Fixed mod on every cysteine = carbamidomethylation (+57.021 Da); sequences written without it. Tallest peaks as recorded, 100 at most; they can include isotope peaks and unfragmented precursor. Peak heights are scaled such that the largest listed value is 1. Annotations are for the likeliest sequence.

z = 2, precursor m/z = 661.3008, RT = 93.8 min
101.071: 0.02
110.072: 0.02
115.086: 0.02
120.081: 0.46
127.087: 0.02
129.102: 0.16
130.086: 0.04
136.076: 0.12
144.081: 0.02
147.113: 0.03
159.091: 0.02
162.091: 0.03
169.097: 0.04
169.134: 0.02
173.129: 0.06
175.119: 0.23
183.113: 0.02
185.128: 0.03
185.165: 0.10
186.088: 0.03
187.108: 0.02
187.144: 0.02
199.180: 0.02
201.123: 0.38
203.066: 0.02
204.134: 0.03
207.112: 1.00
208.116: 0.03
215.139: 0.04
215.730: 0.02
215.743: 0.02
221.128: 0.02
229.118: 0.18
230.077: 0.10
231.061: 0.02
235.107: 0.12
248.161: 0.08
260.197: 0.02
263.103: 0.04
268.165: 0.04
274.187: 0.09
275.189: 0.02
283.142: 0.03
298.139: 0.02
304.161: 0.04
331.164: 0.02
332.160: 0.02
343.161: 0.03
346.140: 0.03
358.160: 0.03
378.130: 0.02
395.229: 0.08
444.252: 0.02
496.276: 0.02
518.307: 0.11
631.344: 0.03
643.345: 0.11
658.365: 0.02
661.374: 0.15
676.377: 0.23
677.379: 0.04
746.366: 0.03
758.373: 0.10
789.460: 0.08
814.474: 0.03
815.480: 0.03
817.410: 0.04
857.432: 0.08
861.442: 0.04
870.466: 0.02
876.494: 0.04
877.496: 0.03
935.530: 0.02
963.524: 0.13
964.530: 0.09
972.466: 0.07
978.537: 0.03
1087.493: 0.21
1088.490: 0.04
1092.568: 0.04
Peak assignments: 147.113 y1, 248.161 y2, 395.229 y3, 496.276 y4, 643.345 y5, 758.373 y6, 857.432 y7, 972.466 y8, 1087.493 y9, 235.107 b2, 129.102 y1-H2O, 130.086 y1-NH3, 207.112 a2, 203.066 internal DD-CO, 231.061 internal DD, 263.103 internal FD, 378.130 internal FDD, 120.081 imm(F), 208.116 a2+i, 1088.490 y9+i
Assignment: SFDDVDFTFTK [99%]
Error: -0.3 ppm
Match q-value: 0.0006
Precursor neutral mass: 1320.587 Da
Cleavage: one end was not made by the enzyme
Order taken from the database: S1-F2

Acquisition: The digest was prepared with trypsin. Mass spectrometer used: Q Exactive HF.